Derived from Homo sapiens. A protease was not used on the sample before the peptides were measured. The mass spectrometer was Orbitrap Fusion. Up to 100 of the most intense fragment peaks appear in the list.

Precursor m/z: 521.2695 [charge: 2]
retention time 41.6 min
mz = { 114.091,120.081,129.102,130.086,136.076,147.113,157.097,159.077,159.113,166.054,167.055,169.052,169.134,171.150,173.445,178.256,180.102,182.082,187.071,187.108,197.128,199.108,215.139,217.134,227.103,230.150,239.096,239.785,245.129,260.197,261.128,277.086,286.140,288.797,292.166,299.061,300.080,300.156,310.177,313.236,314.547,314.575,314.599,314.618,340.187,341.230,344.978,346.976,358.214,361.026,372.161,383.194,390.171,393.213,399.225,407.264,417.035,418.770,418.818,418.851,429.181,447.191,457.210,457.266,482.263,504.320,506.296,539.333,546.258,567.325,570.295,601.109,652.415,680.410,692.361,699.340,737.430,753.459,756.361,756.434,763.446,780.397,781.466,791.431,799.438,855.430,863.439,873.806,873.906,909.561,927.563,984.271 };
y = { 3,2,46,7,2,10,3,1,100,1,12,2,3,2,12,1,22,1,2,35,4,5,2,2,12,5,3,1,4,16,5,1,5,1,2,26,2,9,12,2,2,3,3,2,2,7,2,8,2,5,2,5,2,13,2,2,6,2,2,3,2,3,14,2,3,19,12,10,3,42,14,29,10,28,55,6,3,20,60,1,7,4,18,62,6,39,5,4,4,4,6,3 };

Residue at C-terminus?
That is lysine (K).

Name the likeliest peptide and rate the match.
- SVVGELM(ox)YK 99%

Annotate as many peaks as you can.
129.102 y1-H2O | 130.086 y1-NH3 | 136.076 Imm-Y | 147.113 y1 | 159.113 a2 | 187.108 b2 | 286.140 internal VGE | 292.166 y2-H2O | 300.156 internal GEL | 310.177 y2 | 372.161 internal ELM(ox)-H2O | 390.171 internal ELM(ox) | 393.213 y3-CH4SO | 399.225 internal VGEL | 447.191 internal GELM(ox) | 457.210 y3 | 506.296 y4-CH4SO | 570.295 y4 | 692.361 y6-CH4SO | 699.340 y5 | 756.361 y6 | 791.431 y7-CH4SO | 855.430 y7